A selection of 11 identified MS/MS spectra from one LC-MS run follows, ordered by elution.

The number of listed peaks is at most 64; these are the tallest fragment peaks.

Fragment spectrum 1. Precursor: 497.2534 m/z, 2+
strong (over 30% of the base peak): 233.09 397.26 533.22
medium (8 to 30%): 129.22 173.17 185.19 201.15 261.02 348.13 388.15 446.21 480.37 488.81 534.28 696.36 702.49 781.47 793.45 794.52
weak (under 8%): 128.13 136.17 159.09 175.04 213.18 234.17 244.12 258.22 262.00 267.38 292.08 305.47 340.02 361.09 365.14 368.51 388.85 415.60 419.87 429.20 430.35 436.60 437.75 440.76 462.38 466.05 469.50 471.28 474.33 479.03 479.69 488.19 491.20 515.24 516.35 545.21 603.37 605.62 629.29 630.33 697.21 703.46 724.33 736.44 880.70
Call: ISPYSPSSR
Match confidence: high
Interpreted peaks: 446.21: y4, 533.22: y5, 696.36: y6, 793.45: y7, 397.26: y7++, 440.76: y8++, 201.15: b2, 244.12: y2-H2O, 429.20: y4-NH3, 515.24: y5-H2O, 516.35: y5-NH3, 173.17: a2, 136.17: imm. Y, 534.28: y5 isotope, 697.21: y6 isotope, 794.52: y7 isotope

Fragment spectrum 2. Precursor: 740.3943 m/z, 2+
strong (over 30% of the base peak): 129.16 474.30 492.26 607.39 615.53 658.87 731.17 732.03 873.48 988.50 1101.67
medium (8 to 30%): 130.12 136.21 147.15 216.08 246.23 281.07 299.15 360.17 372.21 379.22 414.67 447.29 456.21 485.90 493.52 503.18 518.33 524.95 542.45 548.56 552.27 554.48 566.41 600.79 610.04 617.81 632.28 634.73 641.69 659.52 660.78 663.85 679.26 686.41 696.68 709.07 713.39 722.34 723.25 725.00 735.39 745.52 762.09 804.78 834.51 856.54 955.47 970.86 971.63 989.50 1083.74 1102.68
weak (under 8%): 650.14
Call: YSKLDQINASNVK
Match confidence: high
Interpreted peaks: 147.15: y1, 246.23: y2, 360.17: y3, 447.29: y4, 518.33: y5, 632.28: y6, 745.52: y7, 873.48: y8, 988.50: y9, 1101.67: y10, 615.53: y11++, 658.87: y12++, 379.22: b3, 492.26: b4, 607.39: b5, 735.39: b6, 129.16: y1-H2O, 650.14: y12-H2O++, 474.30: b4-H2O, 731.17: parent-H2O++, 989.50: y9 isotope, 1102.68: y10 isotope

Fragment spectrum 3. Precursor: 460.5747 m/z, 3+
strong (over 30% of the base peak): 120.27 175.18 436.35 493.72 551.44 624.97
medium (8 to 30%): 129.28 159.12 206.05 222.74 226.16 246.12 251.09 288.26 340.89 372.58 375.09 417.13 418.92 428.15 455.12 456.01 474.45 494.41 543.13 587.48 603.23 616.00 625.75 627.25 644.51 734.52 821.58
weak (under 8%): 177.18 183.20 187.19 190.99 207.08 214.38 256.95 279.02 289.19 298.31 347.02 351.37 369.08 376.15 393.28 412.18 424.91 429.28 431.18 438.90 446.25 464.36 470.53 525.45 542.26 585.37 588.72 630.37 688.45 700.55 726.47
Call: MFDDKVAELRR
Match confidence: high
Interpreted peaks: 175.18: y1, 222.74: y3++, 644.51: y5, 372.58: y6++, 436.35: y7++, 493.72: y8++, 551.44: y9++, 624.97: y10++, 417.13: y10+++, 279.02: b2, 525.45: b9++, 603.23: b10++, 616.00: y10-H2O++, 251.09: a2, 120.27: imm. F

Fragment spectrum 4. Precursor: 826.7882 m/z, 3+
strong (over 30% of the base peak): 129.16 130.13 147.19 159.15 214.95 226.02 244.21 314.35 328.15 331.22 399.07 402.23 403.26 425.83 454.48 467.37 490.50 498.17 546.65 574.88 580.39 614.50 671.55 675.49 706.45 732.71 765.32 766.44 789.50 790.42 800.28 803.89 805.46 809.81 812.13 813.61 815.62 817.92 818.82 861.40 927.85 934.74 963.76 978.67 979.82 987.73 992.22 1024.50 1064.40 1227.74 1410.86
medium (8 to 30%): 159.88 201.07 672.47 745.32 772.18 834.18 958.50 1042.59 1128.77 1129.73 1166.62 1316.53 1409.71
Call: KPGAILVNNAWGESNQQGLVAALK
Match confidence: high
Interpreted peaks: 147.19: y1, 331.22: y3, 402.23: y4, 614.50: y6, 671.55: y7, 1128.77: y11, 226.02: b2, 467.37: b5, 580.39: b6, 454.48: b9++, 978.67: b10, 129.16: y1-H2O, 1166.62: b23++ or y23-H2O++, 159.15: imm. W, 672.47: y7 isotope, 979.82: b10 isotope

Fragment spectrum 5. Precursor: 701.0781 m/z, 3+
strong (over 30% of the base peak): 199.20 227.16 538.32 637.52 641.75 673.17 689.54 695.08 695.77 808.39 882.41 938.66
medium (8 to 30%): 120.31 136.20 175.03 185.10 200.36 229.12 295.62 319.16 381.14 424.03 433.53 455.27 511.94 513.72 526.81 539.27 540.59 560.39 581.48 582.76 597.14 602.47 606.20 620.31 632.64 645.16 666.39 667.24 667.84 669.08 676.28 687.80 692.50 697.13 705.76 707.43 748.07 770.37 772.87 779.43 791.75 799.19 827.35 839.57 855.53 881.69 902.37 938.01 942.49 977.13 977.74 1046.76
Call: ILLFGFEPNGLKDQLLKR
Match confidence: fairly high
Interpreted peaks: 175.03: y1, 641.75: y11++, 779.43: y13++, 808.39: y14++, 881.69: y15++, 938.01: y16++, 227.16: b2, 199.20: a2, 695.08: parent-H2O+++

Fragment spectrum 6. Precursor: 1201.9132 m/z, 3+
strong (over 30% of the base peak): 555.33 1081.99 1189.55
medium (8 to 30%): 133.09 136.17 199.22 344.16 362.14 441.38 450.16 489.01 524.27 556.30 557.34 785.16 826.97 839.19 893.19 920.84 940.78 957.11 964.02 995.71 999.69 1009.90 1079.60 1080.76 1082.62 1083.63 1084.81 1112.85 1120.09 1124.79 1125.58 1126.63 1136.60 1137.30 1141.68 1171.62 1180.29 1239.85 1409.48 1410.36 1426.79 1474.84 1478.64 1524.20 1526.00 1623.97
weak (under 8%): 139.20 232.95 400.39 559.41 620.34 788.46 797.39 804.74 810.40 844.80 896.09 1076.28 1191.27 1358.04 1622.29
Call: TPYPVDDPNIDEPRGPGSEPDYLPGGPTDPGIRL
Match confidence: fairly high
Interpreted peaks: 555.33: y5, 1079.60: y11, 920.84: y18++, 1076.28: y21++, 1124.79: y22++, 1189.55: y23++, 1524.20: y29++, 1081.99: y31+++, 199.22: b2, 362.14: b3, 788.46: b7, 1180.29: y23-H2O++, 344.16: b3-H2O, 441.38: y4-NH3 or b4-H2O, 136.17: imm. Y, 556.30: y5 isotope

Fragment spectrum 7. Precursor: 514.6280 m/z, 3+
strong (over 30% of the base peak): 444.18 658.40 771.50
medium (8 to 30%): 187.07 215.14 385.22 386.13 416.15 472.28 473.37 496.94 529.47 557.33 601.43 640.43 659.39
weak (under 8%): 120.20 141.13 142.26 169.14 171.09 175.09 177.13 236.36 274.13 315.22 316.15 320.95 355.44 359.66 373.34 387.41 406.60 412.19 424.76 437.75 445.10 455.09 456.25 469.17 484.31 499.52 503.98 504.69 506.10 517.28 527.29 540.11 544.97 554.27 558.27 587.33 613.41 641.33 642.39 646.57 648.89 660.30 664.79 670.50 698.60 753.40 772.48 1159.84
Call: ITPAFGAILGESPIR
Match confidence: high
Interpreted peaks: 175.09: y1, 385.22: y3, 472.28: y4, 601.43: y5, 215.14: b2, 587.33: b6, 187.07: a2, 640.43: y6-H2O or b7-H2O, 658.40: y6 or b7, 771.50: y7 or b8, 120.20: imm. F

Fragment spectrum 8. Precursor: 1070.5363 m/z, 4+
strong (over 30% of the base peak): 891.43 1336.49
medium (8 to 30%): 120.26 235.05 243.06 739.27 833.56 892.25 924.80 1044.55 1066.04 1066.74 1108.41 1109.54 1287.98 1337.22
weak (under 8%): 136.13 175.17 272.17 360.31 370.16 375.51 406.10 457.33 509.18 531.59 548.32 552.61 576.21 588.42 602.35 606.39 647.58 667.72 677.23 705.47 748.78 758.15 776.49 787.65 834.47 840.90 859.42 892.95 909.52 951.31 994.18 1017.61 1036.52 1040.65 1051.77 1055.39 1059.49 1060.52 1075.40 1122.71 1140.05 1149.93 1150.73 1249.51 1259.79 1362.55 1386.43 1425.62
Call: LEYVAEAGPGDFIFVPPYVPHQEINASTDEPLHC[Carbamidomethyl]VLVR
Match confidence: fairly high
Interpreted peaks: 175.17: y1, 1122.71: y9, 1108.41: y19++, 739.27: y19+++, 1287.98: y22++, 1336.49: y23++, 891.43: y23+++, 243.06: b2, 406.10: b3, 576.21: b5, 705.47: b6, 776.49: b7, 833.56: b8, 1249.51: b12, 1362.55: b13, 1066.04: parent-H2O++++, 120.26: imm. F, 136.13: imm. Y, 834.47: b8 isotope

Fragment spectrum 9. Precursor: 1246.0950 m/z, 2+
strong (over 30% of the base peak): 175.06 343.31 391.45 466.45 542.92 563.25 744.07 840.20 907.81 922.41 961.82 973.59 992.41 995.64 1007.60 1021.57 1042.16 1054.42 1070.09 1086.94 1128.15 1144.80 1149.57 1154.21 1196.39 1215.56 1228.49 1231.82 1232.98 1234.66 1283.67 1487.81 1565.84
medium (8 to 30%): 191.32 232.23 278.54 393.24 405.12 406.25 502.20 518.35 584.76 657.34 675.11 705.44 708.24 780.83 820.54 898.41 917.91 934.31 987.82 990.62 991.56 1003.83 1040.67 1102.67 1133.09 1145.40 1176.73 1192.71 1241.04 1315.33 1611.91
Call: FATDQFGLTNLYVVGYDEDPAR
Match confidence: fairly high
Interpreted peaks: 175.06: y1, 343.31: y3, 922.41: y8, 1021.57: y9, 1283.67: y11, 1611.91: y14, 1086.94: y19++, 563.25: b5, 1102.67: y10-H2O, 191.32: a2

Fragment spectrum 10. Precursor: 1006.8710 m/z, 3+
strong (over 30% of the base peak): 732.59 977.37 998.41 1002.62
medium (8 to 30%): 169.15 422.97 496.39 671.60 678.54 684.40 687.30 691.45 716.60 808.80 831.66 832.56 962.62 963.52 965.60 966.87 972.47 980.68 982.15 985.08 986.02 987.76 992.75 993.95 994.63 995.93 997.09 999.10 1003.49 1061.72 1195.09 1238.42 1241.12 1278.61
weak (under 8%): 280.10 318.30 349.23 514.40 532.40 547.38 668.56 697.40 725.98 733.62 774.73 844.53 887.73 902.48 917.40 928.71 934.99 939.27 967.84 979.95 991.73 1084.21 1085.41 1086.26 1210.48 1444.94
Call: AIFEAAVQAAKDTGAPVTSEVMVPLVFTR
Match confidence: fairly high
Interpreted peaks: 318.30: y5++, 732.59: y6, 831.66: y7, 962.62: y8, 1061.72: y9, 902.48: y17++, 532.40: b5, 972.47: b10, 687.30: b14++, 1444.94: b15, 979.95: b20++, 977.37: y28-H2O+++, 514.40: b5-H2O, 684.40: b7-H2O, 678.54: b14-H2O++, 733.62: y6 isotope, 832.56: y7 isotope, 963.52: y8 isotope

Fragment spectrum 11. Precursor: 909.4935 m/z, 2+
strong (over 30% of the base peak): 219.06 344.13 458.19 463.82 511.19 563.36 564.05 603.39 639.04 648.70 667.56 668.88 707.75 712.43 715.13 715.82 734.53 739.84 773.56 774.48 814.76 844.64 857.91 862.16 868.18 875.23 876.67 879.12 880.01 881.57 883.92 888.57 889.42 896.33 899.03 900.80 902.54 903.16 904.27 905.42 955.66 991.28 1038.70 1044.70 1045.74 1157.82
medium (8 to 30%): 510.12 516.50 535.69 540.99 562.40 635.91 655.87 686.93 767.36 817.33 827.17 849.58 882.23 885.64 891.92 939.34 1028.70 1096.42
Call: AFVEDVLSIAGISQVGGR
Match confidence: fairly high
Interpreted peaks: 516.50: y5, 603.39: y6, 773.56: y8, 844.64: y9, 1044.70: y11, 1157.82: y12, 562.40: b5, 900.80: parent-H2O++

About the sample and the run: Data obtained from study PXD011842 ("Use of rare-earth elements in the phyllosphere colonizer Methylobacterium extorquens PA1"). The sample was sourced from Methylorubrum extorquens PA1. Recorded for this sample: strain: PA1; material: bacterial cells; setting: in planta (Arabidopsis thaliana phyllosphere). Enzyme used for proteolysis: trypsin. Note that the data were acquired on Orbitrap Fusion with HCD fragmentation. Fragment m/z values are accurate only to about 0.5.